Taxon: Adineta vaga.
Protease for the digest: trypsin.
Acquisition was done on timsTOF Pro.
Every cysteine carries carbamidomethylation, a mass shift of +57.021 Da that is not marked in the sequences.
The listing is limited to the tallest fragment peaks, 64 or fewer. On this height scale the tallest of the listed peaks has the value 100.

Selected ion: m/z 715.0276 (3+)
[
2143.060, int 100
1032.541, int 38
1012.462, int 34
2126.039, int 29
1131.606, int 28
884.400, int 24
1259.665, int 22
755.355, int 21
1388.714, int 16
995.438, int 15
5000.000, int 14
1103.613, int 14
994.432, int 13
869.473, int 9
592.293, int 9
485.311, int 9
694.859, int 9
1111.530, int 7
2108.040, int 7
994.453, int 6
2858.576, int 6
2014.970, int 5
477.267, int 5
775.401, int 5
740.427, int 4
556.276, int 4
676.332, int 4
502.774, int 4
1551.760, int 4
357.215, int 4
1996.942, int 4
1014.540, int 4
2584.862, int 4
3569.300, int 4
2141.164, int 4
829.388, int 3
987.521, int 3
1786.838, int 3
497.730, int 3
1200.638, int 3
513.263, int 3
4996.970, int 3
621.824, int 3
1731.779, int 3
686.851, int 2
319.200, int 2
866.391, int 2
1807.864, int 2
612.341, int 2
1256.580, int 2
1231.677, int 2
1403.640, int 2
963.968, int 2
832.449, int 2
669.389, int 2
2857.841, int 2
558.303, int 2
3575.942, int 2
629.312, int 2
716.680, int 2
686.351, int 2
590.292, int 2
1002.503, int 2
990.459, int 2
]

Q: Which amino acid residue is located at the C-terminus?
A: It is lysine (K).

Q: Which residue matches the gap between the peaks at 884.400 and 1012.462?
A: For a gap of 128.062, the match is glutamine (Q), with residue mass 128.059.

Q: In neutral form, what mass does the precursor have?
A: 2142.061 Da, found by subtracting 1.00728 from the m/z and multiplying the difference by 3.

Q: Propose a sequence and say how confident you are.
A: KEIKPSADYVQEYDGTTAK
Estimated confidence: 99%

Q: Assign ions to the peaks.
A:
y3: 319.200
y5: 477.267
y6: 592.293
y7: 755.355
y8: 884.400
y9: 1012.462
y10: 1111.530
y10 2+: 556.276
y17 3+: 629.312
y18: 2014.970
b8: 869.473
b9: 1032.541
b10: 1131.606
b11: 1259.665
b12: 1388.714
b12 2+: 694.859
b13: 1551.760
b18: 1996.942
y8-H2O: 866.391
y9-H2O: 994.453
y9-NH3: 995.438
y9-H2O 2+: 497.730
y11-H2O: 1256.580
b9-H2O: 1014.540
b11-NH3 2+: 621.824
b12-NH3 2+: 686.351
b16-NH3: 1807.864
b18-NH3 2+: 990.459
a10: 1103.613
a11: 1231.677
precursor: 2143.060
b12-NH3 2+ isotope: 686.851